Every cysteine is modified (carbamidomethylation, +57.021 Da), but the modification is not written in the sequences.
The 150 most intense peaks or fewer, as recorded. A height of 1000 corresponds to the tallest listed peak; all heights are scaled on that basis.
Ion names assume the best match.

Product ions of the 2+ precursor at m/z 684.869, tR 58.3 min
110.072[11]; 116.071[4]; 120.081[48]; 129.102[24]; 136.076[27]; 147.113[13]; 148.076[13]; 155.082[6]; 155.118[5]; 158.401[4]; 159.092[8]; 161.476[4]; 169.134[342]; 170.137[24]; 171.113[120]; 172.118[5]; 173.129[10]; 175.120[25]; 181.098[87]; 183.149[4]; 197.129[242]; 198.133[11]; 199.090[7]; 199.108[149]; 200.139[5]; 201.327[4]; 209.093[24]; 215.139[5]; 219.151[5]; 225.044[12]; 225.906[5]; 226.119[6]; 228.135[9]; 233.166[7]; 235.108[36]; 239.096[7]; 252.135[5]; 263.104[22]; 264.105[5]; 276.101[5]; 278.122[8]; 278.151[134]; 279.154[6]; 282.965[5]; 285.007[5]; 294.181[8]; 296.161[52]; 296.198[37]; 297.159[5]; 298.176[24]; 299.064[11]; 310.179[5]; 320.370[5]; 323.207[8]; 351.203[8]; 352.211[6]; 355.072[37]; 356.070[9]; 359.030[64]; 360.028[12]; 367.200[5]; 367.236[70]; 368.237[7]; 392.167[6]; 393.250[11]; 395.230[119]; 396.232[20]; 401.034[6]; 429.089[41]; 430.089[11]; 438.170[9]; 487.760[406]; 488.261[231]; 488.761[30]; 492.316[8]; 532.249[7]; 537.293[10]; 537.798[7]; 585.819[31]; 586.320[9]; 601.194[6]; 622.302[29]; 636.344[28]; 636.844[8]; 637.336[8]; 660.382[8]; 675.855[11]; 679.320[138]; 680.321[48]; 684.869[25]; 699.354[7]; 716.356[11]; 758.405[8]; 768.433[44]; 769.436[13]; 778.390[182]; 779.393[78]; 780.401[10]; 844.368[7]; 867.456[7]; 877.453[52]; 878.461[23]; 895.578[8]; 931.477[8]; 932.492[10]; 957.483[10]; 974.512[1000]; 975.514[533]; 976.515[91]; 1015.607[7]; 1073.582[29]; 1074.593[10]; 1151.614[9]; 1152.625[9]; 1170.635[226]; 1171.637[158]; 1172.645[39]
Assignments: 175.120: y1, 622.302: y5, 679.320: y6, 778.390: y7, 877.453: y8, 974.512: y9, 487.760: y9++, 1073.582: y10, 537.293: y10++, 1170.635: y11, 585.819: y11++, 636.344: y12++, 199.108: b2, 296.161: b3, 395.230: b4, 957.483: y9-NH3, 181.098: b2-H2O, 278.151: b3-H2O, 171.113: a2, 367.236: a4, 684.869: parent++, 169.134: int(PV-CO), 197.129: int(PV), 294.181: int(PVP), 296.198: int(VPV), 298.176: int(TPV), 393.250: int(PVPV), 492.316: int(PVPVV), 170.137: int(PV-CO) isotope, 172.118: a2 isotope, 198.133: int(PV) isotope, 279.154: b3-H2O isotope, 368.237: a4 isotope, 396.232: b4 isotope, 488.261: y9++ isotope, 488.761: y9++ 2nd isotope, 537.798: y10++ isotope, 586.320: y11++ isotope, 636.844: y12++ isotope, 680.321: y6 isotope, 779.393: y7 isotope, 780.401: y7 2nd isotope, 878.461: y8 isotope, 975.514: y9 isotope, 976.515: y9 2nd isotope, 1074.593: y10 isotope, 1171.637: y11 isotope, 1172.645: y11 2nd isotope
Top hit: PTPVPVVGSQMTR
ID confidence: high
Mods: none
Molecular formula: C59H101N17O18S
Protein: Splicing factor U2AF 65 kDa subunit (U2AF2, P26368)
Organism: Homo sapiens
Order not shown by the fragments: S9-T12

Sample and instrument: Source organism: Homo sapiens. The technique used to fragment the peptides was HCD.